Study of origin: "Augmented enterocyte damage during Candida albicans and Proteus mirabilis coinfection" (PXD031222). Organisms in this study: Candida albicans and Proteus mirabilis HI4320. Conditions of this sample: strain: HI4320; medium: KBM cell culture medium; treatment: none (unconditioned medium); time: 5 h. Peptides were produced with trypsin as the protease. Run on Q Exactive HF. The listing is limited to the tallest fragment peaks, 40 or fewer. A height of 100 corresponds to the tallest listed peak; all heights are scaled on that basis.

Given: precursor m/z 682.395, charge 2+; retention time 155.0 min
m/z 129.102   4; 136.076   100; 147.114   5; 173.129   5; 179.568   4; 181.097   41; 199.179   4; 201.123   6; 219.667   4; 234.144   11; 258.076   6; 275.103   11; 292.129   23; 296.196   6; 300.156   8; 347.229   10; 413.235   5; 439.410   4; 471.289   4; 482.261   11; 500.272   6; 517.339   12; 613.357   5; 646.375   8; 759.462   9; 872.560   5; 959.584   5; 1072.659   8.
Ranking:
* YQLSLIEGLLSK 0.99
Elemental formula: C63H106N14O19; Calculated mass: 1362.7759 Da; Share of listed intensity explained: 71%; Neutral mass: 1362.775 Da; Order taken from the database: Y1-Q2, G8-L9
Peaks accounted for: y1-H2O (129.102); immonium Y (136.076); y1 (147.114); int LS-CO (173.129); int LS (201.123); y2 (234.144); b2-NH3 (275.103); b2 (292.129); int IEG (300.156); y3 (347.229); y9-H2O++ (471.289); y5 (517.339); y6 (646.375); y7 (759.462); y8 (872.560); y9 (959.584); y10 (1072.659)